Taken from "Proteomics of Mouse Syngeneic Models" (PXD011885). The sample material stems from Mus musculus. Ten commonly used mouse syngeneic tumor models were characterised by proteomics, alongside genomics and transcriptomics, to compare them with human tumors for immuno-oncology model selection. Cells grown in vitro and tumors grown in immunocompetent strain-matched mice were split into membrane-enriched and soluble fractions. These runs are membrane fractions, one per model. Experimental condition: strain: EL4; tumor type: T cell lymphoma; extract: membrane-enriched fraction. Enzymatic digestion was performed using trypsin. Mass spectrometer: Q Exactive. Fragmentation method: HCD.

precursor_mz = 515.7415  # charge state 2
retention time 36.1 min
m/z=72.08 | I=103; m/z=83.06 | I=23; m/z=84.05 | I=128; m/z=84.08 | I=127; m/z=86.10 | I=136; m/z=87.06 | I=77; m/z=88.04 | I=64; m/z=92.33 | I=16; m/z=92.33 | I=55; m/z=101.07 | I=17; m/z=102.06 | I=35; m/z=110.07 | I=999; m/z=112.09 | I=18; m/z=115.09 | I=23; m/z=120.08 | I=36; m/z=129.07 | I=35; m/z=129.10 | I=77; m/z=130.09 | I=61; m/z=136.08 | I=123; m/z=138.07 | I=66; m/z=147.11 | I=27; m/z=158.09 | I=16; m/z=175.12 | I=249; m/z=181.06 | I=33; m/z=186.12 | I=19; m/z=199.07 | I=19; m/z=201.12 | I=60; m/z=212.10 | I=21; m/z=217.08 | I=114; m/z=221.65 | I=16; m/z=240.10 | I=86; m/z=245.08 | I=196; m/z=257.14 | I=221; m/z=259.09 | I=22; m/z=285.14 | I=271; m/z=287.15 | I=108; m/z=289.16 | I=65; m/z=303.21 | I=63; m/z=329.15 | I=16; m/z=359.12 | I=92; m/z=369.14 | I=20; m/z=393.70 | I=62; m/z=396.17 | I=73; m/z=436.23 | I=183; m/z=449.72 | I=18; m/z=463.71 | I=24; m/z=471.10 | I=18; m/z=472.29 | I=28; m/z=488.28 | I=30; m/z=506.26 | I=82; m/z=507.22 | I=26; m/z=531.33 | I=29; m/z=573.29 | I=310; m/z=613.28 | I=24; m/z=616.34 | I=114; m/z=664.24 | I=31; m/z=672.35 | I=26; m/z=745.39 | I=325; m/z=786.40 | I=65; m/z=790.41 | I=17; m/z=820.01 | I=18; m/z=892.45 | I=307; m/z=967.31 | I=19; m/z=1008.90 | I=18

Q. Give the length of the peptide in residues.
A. 8 residues in total.

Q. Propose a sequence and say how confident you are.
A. DENVHFNR
P(correct): 99%

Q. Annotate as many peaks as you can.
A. 175.12 y1+; 289.16 y2+; 436.23 y3+; 573.29 y4+; 287.15 y4++; 672.35 y5+; 786.40 y6+; 393.70 y6++; 245.08 b2+; 359.12 b3+; 158.09 y1-NH3+; 88.04 a1+; 217.08 a2+; 507.22 parent-NH3++; 72.08 immonium V; 84.05 immonium E-H2O; 87.06 immonium N; 102.06 immonium E; 110.07 immonium H; 112.09 immonium R-NH3; 120.08 immonium F
Probable second peptide in the scan: HFEQAIER [z=2] - 285.14 b2+; 613.28 b5+; 616.34 y5+; 745.39 y6+; 892.45 y7+